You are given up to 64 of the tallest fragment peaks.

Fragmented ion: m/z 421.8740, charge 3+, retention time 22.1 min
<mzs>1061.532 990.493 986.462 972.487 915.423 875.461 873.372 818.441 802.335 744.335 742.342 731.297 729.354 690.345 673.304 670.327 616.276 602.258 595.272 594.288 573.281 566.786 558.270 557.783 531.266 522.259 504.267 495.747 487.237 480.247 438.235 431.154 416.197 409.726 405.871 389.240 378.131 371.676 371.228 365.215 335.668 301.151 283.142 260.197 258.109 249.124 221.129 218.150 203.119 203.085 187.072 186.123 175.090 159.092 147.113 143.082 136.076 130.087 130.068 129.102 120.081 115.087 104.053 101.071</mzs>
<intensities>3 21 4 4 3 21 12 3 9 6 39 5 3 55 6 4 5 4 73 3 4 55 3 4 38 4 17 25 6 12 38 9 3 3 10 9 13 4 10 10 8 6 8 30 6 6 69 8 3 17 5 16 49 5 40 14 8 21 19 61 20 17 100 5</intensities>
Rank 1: MAADGKWDELK
Chance of being right: 99%
Close rivals: none in contention
Mods: none
Theoretical neutral mass: 1262.5965 Da
Error: +2.9 ppm
Share of listed intensity explained: 65%
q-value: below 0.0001
Organism: Cellulophaga lytica
Observed mass: 1262.600 Da
Marked peaks:
| m/z | ion |
|---|---|
| 104.05 | M immonium |
| 129.10 | y1-18 |
| 566.79 | y10^2+ |
| 690.35 | y5 |
| 175.09 | a2 |
| 147.11 | y1 |
| 438.24 | y7^2+ |
| 531.27 | y9^2+ |
| 260.20 | y2 |
| 495.75 | y8^2+ |
| 130.09 | y1-17 |
| 990.49 | y8 |
| 875.46 | y7 |
| 115.09 | int. AA-28 |
| 504.27 | y4 |
| 203.09 | b2 |
| 186.12 | int. GK |
| 143.08 | int. AA |
| 371.23 | y3-18 |
| 431.15 | int. WDE |
| 389.24 | y3 |
| 487.24 | y4-17 |
| 258.11 | int. AAD |
| 301.15 | int. DGK |
| 159.09 | W immonium |
| 187.07 | int. AD |
| 557.78 | y10-18^2+ |
| 522.26 | y9-18^2+ |
| 972.49 | y8-18 |
| 1061.53 | y9 |
| 818.44 | y6 |
| 409.73 | y6^2+ |
| 416.20 | precursor-17^3+ |
| 558.27 | y10-17^2+ |
Likely also present: TFDDFAK [z=2] - y2 218.15, b2 249.12, y3 365.22, y4 480.25, y5 595.27, y6 742.34

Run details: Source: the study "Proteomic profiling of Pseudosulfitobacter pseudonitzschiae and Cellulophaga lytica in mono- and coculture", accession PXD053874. The study's record names Cellulophaga lytica and Pseudosulfitobacter pseudonitzschiae. Proteins were cut into peptides with trypsin. Instrument = Orbitrap Exploris 480; fragmentation = HCD.